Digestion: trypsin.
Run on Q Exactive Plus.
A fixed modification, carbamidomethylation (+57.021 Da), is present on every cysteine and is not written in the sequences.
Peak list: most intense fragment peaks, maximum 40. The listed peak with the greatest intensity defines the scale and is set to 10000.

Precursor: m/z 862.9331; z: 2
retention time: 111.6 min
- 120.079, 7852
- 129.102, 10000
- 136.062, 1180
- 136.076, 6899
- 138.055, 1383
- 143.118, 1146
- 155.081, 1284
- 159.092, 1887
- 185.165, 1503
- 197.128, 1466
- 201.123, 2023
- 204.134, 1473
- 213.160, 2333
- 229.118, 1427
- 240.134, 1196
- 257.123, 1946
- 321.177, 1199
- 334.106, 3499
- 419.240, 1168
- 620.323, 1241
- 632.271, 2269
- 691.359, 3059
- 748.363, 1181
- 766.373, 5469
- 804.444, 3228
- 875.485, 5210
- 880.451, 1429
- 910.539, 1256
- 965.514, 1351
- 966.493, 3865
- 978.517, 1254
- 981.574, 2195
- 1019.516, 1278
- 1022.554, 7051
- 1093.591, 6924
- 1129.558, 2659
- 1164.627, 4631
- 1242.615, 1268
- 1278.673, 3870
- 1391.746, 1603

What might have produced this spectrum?
DAM(ox)LNAAFALAADISSK (prob. 99%)

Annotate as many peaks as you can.
y3 = 321.177, y6 = 620.323, y7 = 691.359, y8 = 804.444, y9 = 875.485, y10 = 1022.554, y11 = 1093.591, y12 = 1164.627, y13 = 1278.673, y14 = 1391.746, b3 = 334.106, b6 = 632.271, y1-18 = 129.102, int(IS) = 201.123, int(DI) = 229.118, int(NAA) = 257.123, immonium F = 120.079

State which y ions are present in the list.
y3, y6, y7, y8, y9, y10, y11, y12, y13 and y14.

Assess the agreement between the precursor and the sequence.
m/z calculated: 862.9298. Resulting error: +3.8 ppm.

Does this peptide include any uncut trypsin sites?
No.